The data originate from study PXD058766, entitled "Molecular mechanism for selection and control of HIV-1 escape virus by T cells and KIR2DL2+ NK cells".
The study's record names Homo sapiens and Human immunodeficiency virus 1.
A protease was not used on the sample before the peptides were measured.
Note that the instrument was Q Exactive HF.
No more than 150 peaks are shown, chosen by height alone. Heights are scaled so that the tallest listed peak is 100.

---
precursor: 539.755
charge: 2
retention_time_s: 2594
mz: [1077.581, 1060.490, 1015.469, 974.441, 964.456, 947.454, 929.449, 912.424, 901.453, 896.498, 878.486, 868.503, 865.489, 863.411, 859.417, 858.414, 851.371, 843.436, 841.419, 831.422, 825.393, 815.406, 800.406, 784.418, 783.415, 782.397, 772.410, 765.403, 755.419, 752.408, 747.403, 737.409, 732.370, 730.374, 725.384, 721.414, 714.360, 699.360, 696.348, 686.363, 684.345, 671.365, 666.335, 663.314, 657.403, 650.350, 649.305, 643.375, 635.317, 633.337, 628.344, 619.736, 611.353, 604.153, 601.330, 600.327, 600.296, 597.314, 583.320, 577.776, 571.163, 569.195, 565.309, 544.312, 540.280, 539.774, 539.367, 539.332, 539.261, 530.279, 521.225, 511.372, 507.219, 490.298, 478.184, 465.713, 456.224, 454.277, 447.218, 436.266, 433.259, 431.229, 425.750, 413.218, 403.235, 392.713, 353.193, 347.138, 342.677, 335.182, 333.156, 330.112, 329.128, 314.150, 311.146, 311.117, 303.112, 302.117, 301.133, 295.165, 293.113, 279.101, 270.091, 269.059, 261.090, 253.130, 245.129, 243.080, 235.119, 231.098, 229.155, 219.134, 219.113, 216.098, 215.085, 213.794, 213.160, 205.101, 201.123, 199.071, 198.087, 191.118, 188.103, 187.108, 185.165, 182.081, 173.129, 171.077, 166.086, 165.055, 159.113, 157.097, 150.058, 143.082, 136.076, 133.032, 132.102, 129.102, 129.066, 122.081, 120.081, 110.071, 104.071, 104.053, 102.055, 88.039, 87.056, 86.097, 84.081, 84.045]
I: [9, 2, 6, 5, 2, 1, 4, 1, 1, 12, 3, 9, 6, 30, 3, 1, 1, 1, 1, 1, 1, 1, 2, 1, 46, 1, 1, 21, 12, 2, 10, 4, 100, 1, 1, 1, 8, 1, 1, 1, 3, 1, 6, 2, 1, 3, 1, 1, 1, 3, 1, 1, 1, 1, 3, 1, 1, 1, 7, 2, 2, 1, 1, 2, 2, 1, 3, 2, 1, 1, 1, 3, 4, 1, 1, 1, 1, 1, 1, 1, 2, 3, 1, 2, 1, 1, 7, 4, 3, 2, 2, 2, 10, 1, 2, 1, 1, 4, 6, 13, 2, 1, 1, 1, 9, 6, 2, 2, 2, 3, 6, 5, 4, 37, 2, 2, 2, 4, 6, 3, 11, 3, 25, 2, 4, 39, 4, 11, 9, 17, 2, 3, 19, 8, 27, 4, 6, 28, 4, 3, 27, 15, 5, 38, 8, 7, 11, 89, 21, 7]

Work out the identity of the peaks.
* 84.045 = imm. E-H2O
* 87.056 = a1
* 102.055 = imm. E
* 104.053 = imm. M
* 150.058 = y1
* 188.103 = a2
* 198.087 = b2-H2O
* 199.071 = b2-NH3
* 216.098 = b2
* 261.090 = y2-H2O
* 279.101 = y2
* 329.128 = b3-H2O
* 330.112 = b3-NH3
* 347.138 = b3
* 454.277 = int(PRVT)
* 456.224 = b8-H2O^2
* 583.320 = int(PRVTE)
* 600.296 = b5
* 635.317 = y5
* 671.365 = a6
* 699.360 = b6
* 714.360 = y6-H2O
* 732.370 = y6
* 772.410 = a7
* 782.397 = b7-H2O
* 800.406 = b7
* 863.411 = y7
* 901.453 = a8
* 912.424 = b8-NH3
* 929.449 = b8
* 964.456 = y8

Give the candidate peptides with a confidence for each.
NTMPRVTEM
Reliability: secure

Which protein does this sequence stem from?
Fizzy-related protein homolog (FZR1, Q9UM11, Homo sapiens), residues 19 to 27.

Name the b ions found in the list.
b2, b3, b5, b6, b7 and b8.